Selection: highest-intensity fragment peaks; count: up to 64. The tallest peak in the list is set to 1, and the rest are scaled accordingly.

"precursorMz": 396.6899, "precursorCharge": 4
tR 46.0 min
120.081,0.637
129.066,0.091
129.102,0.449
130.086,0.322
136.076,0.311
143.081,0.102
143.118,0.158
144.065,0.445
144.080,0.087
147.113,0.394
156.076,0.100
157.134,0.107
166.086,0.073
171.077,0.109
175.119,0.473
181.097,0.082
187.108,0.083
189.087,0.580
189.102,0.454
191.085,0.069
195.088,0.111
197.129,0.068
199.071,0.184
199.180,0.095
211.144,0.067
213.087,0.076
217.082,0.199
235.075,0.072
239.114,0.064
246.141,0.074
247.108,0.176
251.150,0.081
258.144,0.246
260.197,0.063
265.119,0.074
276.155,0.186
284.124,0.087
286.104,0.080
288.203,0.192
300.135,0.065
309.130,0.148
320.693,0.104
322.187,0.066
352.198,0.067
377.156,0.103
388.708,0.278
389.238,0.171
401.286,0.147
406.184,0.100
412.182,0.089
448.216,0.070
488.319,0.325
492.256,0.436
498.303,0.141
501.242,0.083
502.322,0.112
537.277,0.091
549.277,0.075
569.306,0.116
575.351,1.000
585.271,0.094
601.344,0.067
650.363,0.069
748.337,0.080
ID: GHNPLGLM(ox)YHDASR (probable)
PTMs: oxidation on M8; Monoisotopic mass: 1582.7311 Da; Precursor mass error: -0.4 ppm; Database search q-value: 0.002; Source protein: Thymidine kinase 2, mitochondrial (TK2, O00142)
Assigned peaks: 136.076 = Y immonium, 175.119 = y1, 195.088 = b2, 309.130 = b3, 406.184 = b4, 448.216 = y4, 585.271 = y5, 748.337 = y6

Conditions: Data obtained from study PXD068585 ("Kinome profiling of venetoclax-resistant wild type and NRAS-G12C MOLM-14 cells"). Species sampled: Homo sapiens. Experimental condition: strain: MOLM-14; material: cells; genotype: NRAS G12C; extract: multiplexed kinase inhibitor bead enrichment. The protein sample was treated with trypsin for digestion. Which instrument and fragmentation? Q Exactive HF and HCD.